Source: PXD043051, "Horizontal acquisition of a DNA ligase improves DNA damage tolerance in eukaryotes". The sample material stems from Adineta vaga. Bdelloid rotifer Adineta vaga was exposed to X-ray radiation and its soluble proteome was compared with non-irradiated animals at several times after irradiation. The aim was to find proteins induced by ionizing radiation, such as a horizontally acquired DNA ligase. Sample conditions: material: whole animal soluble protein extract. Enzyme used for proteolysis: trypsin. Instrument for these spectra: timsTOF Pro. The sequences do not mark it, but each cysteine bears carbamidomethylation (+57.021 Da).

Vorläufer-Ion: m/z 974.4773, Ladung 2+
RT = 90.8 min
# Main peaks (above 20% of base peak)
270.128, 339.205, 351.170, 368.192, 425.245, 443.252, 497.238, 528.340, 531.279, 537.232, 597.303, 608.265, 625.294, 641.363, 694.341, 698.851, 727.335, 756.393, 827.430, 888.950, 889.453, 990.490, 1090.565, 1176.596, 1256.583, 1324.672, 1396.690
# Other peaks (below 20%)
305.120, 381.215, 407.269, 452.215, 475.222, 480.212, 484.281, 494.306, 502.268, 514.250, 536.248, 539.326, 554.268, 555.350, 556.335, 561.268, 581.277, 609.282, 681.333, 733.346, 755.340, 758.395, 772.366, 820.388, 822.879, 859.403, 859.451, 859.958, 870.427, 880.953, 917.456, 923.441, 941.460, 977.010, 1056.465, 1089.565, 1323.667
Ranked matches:
1) NGPVEGAFSVYADFLAYK	0.99
Labelled peaks: y8 at 990.490; b5 at 497.238; y10 at 1176.596; b7 at 625.294; y6 at 756.393; b4 at 368.192; b7-NH3 at 608.265; b6-NH3 at 537.232; y11 isotope at 1324.672; b4-NH3 at 351.170; y7 at 827.430; y9 isotope at 1090.565; a7 at 597.303; y5 at 641.363; y16^2+ at 888.950; b8 at 772.366; b5-NH3 at 480.212; y9 at 1089.565; y11 at 1323.667; y3 at 381.215; y4 at 494.306; b9 at 859.403; y17^2+ at 917.456; b6-H2O at 536.248; b8-NH3 at 755.340